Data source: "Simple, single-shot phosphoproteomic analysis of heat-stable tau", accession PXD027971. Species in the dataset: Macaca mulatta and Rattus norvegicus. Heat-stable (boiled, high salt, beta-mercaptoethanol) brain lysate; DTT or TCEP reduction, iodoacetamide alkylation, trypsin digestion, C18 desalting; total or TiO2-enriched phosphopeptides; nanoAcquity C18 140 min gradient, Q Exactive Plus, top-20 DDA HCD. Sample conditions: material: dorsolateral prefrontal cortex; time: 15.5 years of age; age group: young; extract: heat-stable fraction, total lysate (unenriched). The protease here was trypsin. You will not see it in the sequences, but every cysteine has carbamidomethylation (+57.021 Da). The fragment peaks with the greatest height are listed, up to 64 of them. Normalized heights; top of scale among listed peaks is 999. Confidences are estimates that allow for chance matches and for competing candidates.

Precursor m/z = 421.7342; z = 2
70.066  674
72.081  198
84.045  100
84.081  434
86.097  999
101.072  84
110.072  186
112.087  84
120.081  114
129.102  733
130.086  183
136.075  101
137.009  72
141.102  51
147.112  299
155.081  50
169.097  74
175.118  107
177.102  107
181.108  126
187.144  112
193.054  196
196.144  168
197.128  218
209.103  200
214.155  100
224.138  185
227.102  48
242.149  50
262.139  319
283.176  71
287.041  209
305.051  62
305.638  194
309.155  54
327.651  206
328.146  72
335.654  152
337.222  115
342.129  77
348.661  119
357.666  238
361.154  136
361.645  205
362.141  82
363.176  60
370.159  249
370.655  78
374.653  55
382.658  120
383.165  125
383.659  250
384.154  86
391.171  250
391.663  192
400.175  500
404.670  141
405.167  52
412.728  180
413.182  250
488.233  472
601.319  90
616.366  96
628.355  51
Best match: QLLPEDK [0.90]
Formula: C37H63N9O13; Calculated mass: 841.4545 Da; Precursor error: -0.8 ppm; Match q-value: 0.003; Neutral mass: 841.454 Da
Annotation:
- 86.10: imm. L/I
- 129.10: y1-H2O
- 70.07: imm. P
- 488.23: y4
- 84.08: imm. K-NH3
- 262.14: y2
- 147.11: y1
- 224.14: b2-H2O
- 130.09: y1-NH3
- 412.73: p-H2O++
- 337.22: b3-H2O
- 214.16: a2
- 84.05: imm. E-H2O
- 601.32: y5
- 101.07: a1
- 342.13: int(PED)
- 242.15: b2